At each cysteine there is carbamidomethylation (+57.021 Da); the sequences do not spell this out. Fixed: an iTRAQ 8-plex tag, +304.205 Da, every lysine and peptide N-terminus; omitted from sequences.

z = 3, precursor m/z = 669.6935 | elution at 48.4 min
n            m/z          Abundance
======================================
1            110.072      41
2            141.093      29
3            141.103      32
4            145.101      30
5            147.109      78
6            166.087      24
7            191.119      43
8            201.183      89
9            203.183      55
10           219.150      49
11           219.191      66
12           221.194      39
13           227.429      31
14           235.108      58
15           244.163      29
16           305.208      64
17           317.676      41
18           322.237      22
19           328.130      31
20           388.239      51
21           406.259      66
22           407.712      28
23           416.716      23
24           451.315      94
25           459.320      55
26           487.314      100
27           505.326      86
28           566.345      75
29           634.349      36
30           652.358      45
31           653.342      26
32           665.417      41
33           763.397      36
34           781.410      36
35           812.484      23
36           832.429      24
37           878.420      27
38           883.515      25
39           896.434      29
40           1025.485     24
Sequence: TVM(+15.99)EN(-17.03)FVAFVDK
Est. probability: 75%
Marked peaks: 451.32 y1, 566.35 y2, 665.42 y3, 812.48 y4, 883.52 y5, 406.26 b1, 505.33 b2, 652.36 b3, 781.41 b4, 878.42 b5, 1025.49 b6, 487.31 b2-H2O, 634.35 b3-H2O, 763.40 b4-H2O

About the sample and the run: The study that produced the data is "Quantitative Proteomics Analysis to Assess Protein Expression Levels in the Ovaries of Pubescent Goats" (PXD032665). The sample under study is from Capra hircus. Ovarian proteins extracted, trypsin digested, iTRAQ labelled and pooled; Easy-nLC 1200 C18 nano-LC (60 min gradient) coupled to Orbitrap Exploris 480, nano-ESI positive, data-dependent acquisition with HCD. Conditions of this sample: strain: Anhui white goat; material: ovary; itraq mix: prepubertal and pubertal ovaries. Proteins were proteolysed with trypsin.